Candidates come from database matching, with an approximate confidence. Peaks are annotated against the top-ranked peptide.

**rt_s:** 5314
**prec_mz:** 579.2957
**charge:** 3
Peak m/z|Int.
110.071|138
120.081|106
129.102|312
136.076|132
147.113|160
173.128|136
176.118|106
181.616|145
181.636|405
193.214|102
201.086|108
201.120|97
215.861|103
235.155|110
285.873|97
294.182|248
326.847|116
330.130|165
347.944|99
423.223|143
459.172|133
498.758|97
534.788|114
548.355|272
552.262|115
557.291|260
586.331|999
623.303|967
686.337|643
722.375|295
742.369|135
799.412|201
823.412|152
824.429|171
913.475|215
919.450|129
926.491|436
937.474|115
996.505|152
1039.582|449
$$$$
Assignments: 147.113: y1; 294.182: y2; 423.223: y3; 552.262: y4; 623.303: y5; 722.375: y6; 823.412: y7; 937.474: y8; 557.291: b5; 686.337: b6; 799.412: b7; 913.475: b8; 129.102: y1-H2O; 919.450: y8-H2O; 996.505: b9-H2O; 498.758: b9-H2O++; 201.086: internal-AE; 330.130: internal-DVD; 459.172: internal-DVDE; 120.081: Imm-F
Sequence: KVDVDELNTVAEEFK
ID confidence: 99%
Elemental formula: C76H122N18O28; Calculated mass: 1734.8676 Da; Error: -1.3 ppm; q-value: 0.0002; Species: Arabidopsis thaliana; Measured neutral mass: 1734.865 Da

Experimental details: The sample was taken from Arabidopsis thaliana. The sample: genotype: DCS2 overexpression (YFP tag); treatment: immunoprecipitation bait DCS2 (YFP tag). Digested with trypsin. Fragmentation: HCD; instrument: Orbitrap Fusion.